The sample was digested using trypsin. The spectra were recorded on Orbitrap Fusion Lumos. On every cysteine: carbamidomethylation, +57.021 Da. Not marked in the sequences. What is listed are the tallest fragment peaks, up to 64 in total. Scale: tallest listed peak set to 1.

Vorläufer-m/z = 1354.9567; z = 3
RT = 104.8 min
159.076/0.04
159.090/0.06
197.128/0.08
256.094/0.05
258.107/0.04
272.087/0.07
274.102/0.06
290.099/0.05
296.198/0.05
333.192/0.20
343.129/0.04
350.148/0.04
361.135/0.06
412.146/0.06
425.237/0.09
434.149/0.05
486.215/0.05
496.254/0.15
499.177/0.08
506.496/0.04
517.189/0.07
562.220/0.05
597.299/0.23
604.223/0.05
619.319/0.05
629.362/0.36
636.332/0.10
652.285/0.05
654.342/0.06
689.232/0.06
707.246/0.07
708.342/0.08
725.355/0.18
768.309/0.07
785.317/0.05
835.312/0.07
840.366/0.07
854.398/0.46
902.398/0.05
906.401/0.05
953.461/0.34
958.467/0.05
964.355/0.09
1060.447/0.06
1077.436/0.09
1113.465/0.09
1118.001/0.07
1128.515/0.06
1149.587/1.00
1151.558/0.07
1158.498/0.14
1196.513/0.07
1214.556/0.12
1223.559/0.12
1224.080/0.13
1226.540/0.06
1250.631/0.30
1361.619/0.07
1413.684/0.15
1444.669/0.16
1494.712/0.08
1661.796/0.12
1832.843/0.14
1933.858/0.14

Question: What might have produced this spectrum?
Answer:
* ASDSSSGDGAELVLGGVDPNHYTGDFTYTPVVEQTYWK [confident, 99%]

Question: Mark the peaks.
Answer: b2 at 159.076, W immonium at 159.090, int. PV at 197.128, b3-H2O at 256.094, int. EQ at 258.107, int. SDS-H2O at 272.087, b3 at 274.102, int. SDS at 290.099, int. PVV at 296.198, y2 at 333.192, b4-H2O at 343.129, int. YW at 350.148, b4 at 361.135, int. PVVE at 425.237, y3 at 496.254, b6-H2O at 517.189, y4 at 597.299, int. PVVEQT at 654.342, b8-H2O at 689.232, b8 at 707.246, y5-NH3 at 708.342, y5 at 725.355, b10 at 835.312, y6 at 854.398, y7 at 953.461, b11 at 964.355, b12 at 1077.436, y18++ at 1118.001, y9 at 1149.587, b13-H2O at 1158.498, y20-H2O++ at 1214.556, y20++ at 1223.559, y10 at 1250.631, y11 at 1413.684, y13 at 1661.796

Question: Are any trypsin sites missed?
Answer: Zero.

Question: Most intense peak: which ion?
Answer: You are looking at y9 at m/z 1149.587, which corresponds to the last 9 residues (PVVEQTYWK), charge 1+.

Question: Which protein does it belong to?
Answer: Peptidase A1 domain-containing protein (g.30552, A0A1B6ETG5, Cuerna arida), residues 49 to 86.

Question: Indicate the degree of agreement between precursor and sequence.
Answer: Theoretical m/z = 1354.9554, thus error = +1.0 ppm.